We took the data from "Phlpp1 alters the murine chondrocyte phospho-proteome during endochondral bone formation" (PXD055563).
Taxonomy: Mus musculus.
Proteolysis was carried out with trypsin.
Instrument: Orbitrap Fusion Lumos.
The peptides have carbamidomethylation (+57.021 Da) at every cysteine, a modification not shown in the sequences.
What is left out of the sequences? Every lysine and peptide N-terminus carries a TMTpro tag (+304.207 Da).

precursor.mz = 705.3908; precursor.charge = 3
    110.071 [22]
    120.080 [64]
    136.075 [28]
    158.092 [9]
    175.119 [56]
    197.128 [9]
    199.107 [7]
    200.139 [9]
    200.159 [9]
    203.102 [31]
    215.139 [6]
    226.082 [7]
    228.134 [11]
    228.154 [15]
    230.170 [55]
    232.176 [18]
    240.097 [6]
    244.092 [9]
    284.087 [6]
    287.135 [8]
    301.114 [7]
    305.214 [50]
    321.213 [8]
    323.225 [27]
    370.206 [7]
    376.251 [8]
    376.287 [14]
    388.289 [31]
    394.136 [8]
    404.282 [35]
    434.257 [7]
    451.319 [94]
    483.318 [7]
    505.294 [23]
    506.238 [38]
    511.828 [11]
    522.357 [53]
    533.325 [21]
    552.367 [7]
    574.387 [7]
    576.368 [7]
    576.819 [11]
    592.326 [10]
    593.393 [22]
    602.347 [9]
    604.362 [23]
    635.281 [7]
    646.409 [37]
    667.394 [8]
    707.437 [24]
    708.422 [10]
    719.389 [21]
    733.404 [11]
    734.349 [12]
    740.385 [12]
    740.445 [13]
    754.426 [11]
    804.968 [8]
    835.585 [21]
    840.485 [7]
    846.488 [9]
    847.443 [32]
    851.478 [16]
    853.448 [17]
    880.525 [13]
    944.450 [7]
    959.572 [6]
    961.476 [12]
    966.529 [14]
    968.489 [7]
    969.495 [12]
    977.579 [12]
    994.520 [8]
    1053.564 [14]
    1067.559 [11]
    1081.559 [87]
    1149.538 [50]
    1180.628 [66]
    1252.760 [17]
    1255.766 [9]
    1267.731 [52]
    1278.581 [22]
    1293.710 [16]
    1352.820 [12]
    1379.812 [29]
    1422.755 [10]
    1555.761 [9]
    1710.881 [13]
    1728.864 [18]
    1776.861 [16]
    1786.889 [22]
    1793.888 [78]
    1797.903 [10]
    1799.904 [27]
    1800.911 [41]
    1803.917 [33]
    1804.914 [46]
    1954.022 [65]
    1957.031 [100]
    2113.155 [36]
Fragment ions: 175.119 -> y1 +R; 506.238 -> y4 +AME; 635.281 -> y5 +E; 734.349 -> y6 +V; 961.476 -> y8 +NI; 1149.538 -> y10 +GM; 1278.581 -> y11 +E; 1710.881 -> y12 +K; 404.282 -> b1 +V; 483.318 -> b3++ +KE; 511.828 -> b4++ +G; 1267.731 -> b6 +MN; 740.445 -> b8++ +IV; 804.968 -> b9++ +E; 840.485 -> b10++ +A; 158.092 -> y1-NH3; 287.135 -> y2-NH3; 944.450 -> y8-NH3; 376.287 -> a1; 305.214 -> intact tag
Proposed sequence: VKEGMNIVEAMER [99%]
Chemical formula: C78[13C]14H158N20[15N]4O27S2
Precursor error: -0.7 ppm
Share of listed intensity explained: 20%
Backbone bonds with an ion: 11 of 12
Precursor neutral mass: 2113.151 Da
Order not shown by the fragments: M11-E12